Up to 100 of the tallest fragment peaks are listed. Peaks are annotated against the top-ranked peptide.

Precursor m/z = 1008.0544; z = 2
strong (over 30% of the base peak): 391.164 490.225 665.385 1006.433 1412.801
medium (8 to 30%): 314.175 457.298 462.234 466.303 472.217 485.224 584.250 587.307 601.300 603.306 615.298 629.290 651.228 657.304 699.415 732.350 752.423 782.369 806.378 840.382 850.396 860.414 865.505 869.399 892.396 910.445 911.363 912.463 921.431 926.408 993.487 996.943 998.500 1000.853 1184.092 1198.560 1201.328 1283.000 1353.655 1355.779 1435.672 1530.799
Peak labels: 665.385 (y5); 752.423 (y6 +S); 865.505 (y7 +L); 1355.779 (y11); 1412.801 (y12 +G); 391.164 (b3 +EFN); 490.225 (b4 +V); 603.306 (b5 +I); 472.217 (b4-H2O); 806.378 (b7-NH3); 462.234 (a4)
Best candidate: EFNVIGYTLLLSLIEYK [0.90]
Intensity explained: 36% | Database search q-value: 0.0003 | Measured neutral mass: 2014.094 Da

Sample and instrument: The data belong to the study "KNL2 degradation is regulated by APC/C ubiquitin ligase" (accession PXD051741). In terms of species, the sample is from Arabidopsis thaliana. The sample: extract: IgG bead affinity purification, in-gel tryptic digest. Protein cleavage by trypsin. Instrument = maXis.